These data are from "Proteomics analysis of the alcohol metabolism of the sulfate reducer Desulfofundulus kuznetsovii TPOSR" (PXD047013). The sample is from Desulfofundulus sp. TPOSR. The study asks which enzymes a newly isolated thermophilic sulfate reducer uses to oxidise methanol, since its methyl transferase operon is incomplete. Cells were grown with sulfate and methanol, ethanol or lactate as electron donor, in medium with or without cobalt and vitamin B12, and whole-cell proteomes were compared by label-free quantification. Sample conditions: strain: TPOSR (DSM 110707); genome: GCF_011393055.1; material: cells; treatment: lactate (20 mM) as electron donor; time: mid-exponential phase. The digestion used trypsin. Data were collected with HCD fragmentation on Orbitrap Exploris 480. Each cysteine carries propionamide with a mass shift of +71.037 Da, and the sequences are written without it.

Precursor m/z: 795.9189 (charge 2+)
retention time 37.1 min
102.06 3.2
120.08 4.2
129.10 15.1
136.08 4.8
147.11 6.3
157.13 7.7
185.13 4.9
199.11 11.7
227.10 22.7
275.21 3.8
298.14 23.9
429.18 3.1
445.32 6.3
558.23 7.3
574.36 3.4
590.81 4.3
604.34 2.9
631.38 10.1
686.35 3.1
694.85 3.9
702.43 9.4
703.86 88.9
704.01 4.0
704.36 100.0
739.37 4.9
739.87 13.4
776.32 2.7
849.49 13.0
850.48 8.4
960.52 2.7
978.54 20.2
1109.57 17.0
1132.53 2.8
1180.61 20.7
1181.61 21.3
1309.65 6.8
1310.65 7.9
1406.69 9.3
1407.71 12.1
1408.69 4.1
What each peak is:
mz,ion
147.11,y1
275.21,y2
445.32,y4
574.36,y5
631.38,y6
702.43,y7
849.49,y8
978.54,y9
1109.57,y10
1180.61,y11
590.81,y11(2+)
1309.65,y12
1406.69,y13
703.86,y13(2+)
739.37,y14(2+)
185.13,b2
129.10,y1-H2O
960.52,y9-H2O
694.85,y13-H2O(2+)
157.13,a2
199.11,int PE-CO
227.10,int PE
298.14,int APE
429.18,int PEAM
558.23,int PEAME
102.06,imm(E)
120.08,imm(F)
704.36,y13(2+) M+1
1181.61,y11 M+1
1310.65,y12 M+1
Possible sequences:
* LAPEAMEFAGEGLKK - 0.99
Formula: C71H115N17O22S
Calculated mass: 1589.8123 Da
Precursor mass error: +6.9 ppm
Protein: Carbon monoxide dehydrogenase (SAMN02745219_00985, A0A1M6DNM0)
Protein positions: 509-523
Measured neutral mass: 1589.823 Da
Specificity: one end was not made by the enzyme
Order not shown by the fragments: G12-L13